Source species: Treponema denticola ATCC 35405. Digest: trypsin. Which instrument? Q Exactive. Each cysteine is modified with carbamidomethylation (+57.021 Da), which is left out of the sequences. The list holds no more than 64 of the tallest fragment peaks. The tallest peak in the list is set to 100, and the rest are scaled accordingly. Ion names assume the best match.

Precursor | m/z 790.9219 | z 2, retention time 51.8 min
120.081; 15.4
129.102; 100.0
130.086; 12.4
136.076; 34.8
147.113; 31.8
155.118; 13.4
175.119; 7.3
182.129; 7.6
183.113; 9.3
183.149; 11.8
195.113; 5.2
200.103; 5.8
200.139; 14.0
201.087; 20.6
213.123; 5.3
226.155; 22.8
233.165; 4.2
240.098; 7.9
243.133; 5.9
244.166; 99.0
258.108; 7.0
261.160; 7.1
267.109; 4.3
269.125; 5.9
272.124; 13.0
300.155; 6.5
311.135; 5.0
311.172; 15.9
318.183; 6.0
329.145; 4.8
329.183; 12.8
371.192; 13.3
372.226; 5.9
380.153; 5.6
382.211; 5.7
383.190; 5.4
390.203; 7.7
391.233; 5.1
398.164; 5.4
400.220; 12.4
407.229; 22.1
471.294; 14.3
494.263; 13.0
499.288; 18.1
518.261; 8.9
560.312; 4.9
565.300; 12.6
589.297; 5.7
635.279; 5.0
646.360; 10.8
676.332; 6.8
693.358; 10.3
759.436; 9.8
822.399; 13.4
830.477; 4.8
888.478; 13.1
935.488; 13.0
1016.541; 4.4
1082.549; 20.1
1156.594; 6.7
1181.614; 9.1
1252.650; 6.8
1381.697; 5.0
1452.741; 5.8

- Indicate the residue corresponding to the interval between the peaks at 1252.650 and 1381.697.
  Difference 129.047, in line with glutamate (E) (residue mass 129.043).

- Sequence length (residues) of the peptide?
  Length: 14 residues.

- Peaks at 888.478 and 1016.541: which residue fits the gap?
  The distance between the peaks is 128.063, which fits the residue mass of glutamine (Q), 128.059.

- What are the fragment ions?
  120.081 immonium F; 129.102 y1-H2O; 130.086 y1-NH3; 136.076 immonium Y; 147.113 y1; 182.129 b2-H2O; 183.113 b2-NH3; 200.103 int(QA); 200.139 b2; 201.087 int(AE); 226.155 y2-H2O; 233.165 int(FL-CO); 240.098 int(EQ-H2O); 243.133 int(LE); 244.166 y2; 258.108 int(EQ); 261.160 int(FL); 272.124 int(AEA); 300.155 int(EAV); 311.135 int(EQA-H2O); 311.172 b3-H2O; 318.183 int(AVF); 329.145 int(EQA); 329.183 b3; 371.192 int(LEQ); 372.226 a4; 382.211 b4-H2O; 383.190 b4-NH3; 390.203 y3-NH3; 400.220 b4; 407.229 y3; 471.294 a5; 494.263 y4; 499.288 b5; 518.261 int(FLEQ); 565.300 y5; 646.360 b6; 676.332 y6-NH3; 693.358 y6; 759.436 b7; 822.399 y7; 888.478 b8; 935.488 y8; 1016.541 b9; 1082.549 y9; 1156.594 b11-H2O; 1181.614 y10; 1252.650 y11; 1381.697 y12; 1452.741 y13

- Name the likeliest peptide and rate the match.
  KAEAVFLEQASYPK, 0.99

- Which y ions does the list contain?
  y1, y2, y3, y4, y5, y6, y7, y8, y9, y10, y11, y12 and y13.

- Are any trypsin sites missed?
  1, located after K1.

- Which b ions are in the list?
  b2, b3, b4, b5, b6, b7, b8 and b9.